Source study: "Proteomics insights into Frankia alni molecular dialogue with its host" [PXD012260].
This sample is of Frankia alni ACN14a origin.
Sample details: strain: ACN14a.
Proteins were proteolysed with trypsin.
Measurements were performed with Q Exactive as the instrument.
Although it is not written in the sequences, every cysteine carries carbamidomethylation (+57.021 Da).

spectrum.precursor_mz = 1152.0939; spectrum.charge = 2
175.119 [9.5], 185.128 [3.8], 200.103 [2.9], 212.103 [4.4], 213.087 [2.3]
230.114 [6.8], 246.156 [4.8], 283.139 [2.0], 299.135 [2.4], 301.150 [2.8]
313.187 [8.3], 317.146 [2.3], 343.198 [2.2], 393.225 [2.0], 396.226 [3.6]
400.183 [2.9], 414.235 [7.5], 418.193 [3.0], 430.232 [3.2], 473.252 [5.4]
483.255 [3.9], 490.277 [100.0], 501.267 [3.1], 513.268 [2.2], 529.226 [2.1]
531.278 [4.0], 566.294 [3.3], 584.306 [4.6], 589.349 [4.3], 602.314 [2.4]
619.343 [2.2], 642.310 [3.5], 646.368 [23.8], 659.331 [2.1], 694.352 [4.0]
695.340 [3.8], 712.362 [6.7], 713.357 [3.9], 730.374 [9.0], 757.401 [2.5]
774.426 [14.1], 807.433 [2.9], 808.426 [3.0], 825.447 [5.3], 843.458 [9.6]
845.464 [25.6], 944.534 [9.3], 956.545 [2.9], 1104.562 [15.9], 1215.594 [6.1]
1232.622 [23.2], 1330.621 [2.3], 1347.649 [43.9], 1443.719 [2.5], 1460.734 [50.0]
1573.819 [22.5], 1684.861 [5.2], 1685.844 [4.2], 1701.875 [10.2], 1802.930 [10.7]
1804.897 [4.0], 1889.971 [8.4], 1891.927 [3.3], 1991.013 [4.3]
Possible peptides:
1) LAQTSTQIIDQCVAQGVPFAR, probability 99%
Modified residues: only the fixed ones | Elemental formula: C99H163N29O32S | Precursor mass error: -0.3 ppm | Cleavages seen: 19 of 20 | Source protein: succinate dehydrogenase (sdhA, Q0RE27) | Location: 124-144 | Observed mass: 2302.173 Da | Residues the ladder does not order: L1-A2
Fragment assignments: y1 (175.119), y2 (246.156), y3 (393.225), y4 (490.277), y5 (589.349), y6 (646.368), y7 (774.426), y8 (845.464), y9 (944.534), y10 (1104.562), y11 (1232.622), y12 (1347.649), y13 (1460.734), y14 (1573.819), y15 (1701.875), y16 (1802.930), y17 (1889.971), y18 (1991.013), b2 (185.128), b3 (313.187), b4 (414.235), b5 (501.267), b6 (602.314), b7 (730.374), b8 (843.458), b9 (956.545), y4-NH3 (473.252), y7-NH3 (757.401), y11-NH3 (1215.594), y12-NH3 (1330.621), y13-NH3 (1443.719), y15-NH3 (1684.861), b4-H2O (396.226), b5-H2O (483.255), b6-H2O (584.306), b7-H2O (712.362), b8-H2O (825.447), internal-AQ (200.103), internal-QT-H2O (212.103), internal-QT (230.114), internal-AQT-H2O (283.139), internal-QTS-H2O (299.135), internal-AQT (301.150), internal-QTS (317.146), internal-TQI (343.198), internal-QTST (418.193), internal-STQI (430.232)